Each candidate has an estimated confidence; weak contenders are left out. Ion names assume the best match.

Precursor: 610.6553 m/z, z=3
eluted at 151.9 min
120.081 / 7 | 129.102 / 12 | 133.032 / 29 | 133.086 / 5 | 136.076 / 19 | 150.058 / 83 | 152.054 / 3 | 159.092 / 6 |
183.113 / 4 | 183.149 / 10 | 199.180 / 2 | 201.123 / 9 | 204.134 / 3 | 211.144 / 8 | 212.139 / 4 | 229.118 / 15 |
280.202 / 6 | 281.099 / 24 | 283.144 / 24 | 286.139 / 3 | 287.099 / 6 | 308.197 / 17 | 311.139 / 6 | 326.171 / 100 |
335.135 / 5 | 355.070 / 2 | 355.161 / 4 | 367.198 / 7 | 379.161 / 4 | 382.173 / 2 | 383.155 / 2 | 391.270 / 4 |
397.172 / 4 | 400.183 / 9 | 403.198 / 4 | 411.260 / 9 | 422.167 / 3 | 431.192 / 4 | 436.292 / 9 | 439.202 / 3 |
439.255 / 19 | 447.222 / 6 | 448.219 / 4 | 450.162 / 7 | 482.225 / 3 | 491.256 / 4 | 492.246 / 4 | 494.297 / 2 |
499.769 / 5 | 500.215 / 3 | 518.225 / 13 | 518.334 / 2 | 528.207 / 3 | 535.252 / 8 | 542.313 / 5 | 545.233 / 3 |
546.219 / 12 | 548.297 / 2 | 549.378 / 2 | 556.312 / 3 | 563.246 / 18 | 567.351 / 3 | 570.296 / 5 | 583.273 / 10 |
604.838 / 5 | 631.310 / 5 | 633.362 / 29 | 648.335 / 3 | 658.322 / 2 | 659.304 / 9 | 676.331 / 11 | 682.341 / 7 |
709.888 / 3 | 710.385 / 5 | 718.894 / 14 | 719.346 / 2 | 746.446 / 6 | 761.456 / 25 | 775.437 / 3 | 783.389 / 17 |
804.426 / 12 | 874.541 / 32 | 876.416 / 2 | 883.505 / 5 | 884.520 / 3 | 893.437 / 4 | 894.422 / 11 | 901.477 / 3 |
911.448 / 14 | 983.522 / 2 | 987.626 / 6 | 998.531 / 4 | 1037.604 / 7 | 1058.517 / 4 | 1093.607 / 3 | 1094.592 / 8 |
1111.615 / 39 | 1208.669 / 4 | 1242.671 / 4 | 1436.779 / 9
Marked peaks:
* 150.058 = y1
* 281.099 = y2
* 719.346 = y6
* 229.118 = b2
* 286.139 = b3
* 400.183 = b4
* 563.246 = b5
* 676.331 = b6
* 804.426 = b7
* 901.477 = b8
* 998.531 = b9
* 499.769 = b9^2
* 1111.615 = b10
* 556.312 = b10^2
* 1208.669 = b11
* 604.838 = b11^2
* 1436.779 = b13
* 718.894 = b13^2
* 775.437 = b14^2
* 382.173 = b4-H2O
* 383.155 = b4-NH3
* 545.233 = b5-H2O
* 546.219 = b5-NH3
* 658.322 = b6-H2O
* 659.304 = b6-NH3
* 491.256 = b9-NH3^2
* 1093.607 = b10-H2O
* 1094.592 = b10-NH3
* 709.888 = b13-H2O^2
* 710.385 = b13-NH3^2
* 201.123 = a2
* 535.252 = a5
* 648.335 = a6
* 287.099 = int. DGN
* 308.197 = int. PPI
* 326.171 = int. PLD
* 335.135 = int. GNY
* 436.292 = int. LKPP
* 439.255 = int. IPLD
* 448.219 = int. GNYL
* 450.162 = int. DGNY
* 518.334 = int. PPIPL
* 570.296 = int. PLDLM
* 633.362 = int. PPIPLD
* 136.076 = imm. Y
What it could be:
1. LDGNYLKPPIPLDLMM (almost certain)
Calculated monoisotopic mass: 1828.9467 Da; Mass error: -1.4 ppm; Matched intensity: 59%; Cleavages seen: 13 of 15; Peptide ends: one end was not made by the enzyme; Stretches of unproven order: L1-D2, L12-D13

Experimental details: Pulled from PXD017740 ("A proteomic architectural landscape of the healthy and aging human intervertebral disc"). The sample under study is from Homo sapiens. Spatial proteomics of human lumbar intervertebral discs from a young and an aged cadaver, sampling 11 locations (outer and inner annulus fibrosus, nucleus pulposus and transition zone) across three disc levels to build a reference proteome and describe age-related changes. Sample details: material: intervertebral disc; extract: 4M guanidine hydrochloride extract, tryptic peptides; fraction: high pH reversed-phase fraction 2. The proteins had been digested by trypsin. These are HCD spectra acquired on Orbitrap Fusion Lumos.